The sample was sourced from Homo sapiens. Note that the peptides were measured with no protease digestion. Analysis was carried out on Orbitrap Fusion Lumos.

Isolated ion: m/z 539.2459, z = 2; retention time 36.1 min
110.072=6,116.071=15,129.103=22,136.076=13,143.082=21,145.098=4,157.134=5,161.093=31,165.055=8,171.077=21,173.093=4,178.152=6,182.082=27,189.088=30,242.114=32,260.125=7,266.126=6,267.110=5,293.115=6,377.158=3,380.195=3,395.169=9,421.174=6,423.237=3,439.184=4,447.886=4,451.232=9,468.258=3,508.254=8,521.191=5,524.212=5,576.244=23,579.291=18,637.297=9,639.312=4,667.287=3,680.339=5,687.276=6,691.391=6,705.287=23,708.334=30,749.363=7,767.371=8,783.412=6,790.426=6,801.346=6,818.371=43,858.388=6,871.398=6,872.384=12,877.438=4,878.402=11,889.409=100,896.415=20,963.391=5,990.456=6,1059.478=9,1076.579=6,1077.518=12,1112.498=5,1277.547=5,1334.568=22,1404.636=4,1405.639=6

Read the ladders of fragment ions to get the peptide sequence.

The precursor's neutral mass is 1076.477 Da, given m/z 539.2459 and charge 2+.

y series (read from the C-terminus; start 19.018, water plus a proton):
y1 182.082: +163.064 = Y
y3 439.184: +257.102 = a mass that would fit A + W, or E + Q
y4 576.244: +137.060 = H
y5 705.287: +129.043 = E
y6 818.371: +113.084 = L/I
y7 889.409: +71.038 = A
y8 990.456: +101.047 = T
From: last y ion; to: whole peptide (MH+); difference: 87.03 = S

b ions read from the N-terminal end; the starting point is a proton (1.007):
b2 189.088: +188.081 = a mass that would fit G + M, or S + T
b3 260.125: +71.037 = A
b 639.312: +379.187 = an unread stretch
b 767.371: +128.059 = Q
b 896.415: +129.044 = E
The whole peptide (MH+ - H2O) lies 163.06 above the last b ion, matching Y

The peptide matched here is STALEHQEY; its mass is calculated as 1076.477 Da. Note that the steps do not separate L from I.

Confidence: 99%
Annotation: 889.41 [y7] | 818.37 [y6] | 242.11 [b3-H2O] | 161.09 [a2] | 189.09 [b2] | 182.08 [y1] | 705.29 [y5] | 576.24 [y4] | 171.08 [b2-H2O] | 896.42 [b8] | 136.08 [Y immonium] | 872.38 [y7-NH3] | 878.40 [b8-H2O] | 451.23 [int ALEH] | 395.17 [int EHQ] | 767.37 [b7] | 508.25 [int LEHQ] | 260.13 [b3] | 749.36 [b7-H2O] | 871.40 [y7-H2O] | 266.13 [int HQ] | 801.35 [y6-NH3] | 293.12 [y2-H2O] | 110.07 [H immonium] | 990.46 [y8] | 421.17 [y3-H2O] | 687.28 [y5-H2O] | 267.11 [int EH] | 524.21 [int EHQE] | 145.10 [int TA-CO] | 173.09 [int TA] | 439.18 [y3] | 639.31 [b6] | 380.20 [int LEH] | 377.16 [int EHQ-H2O]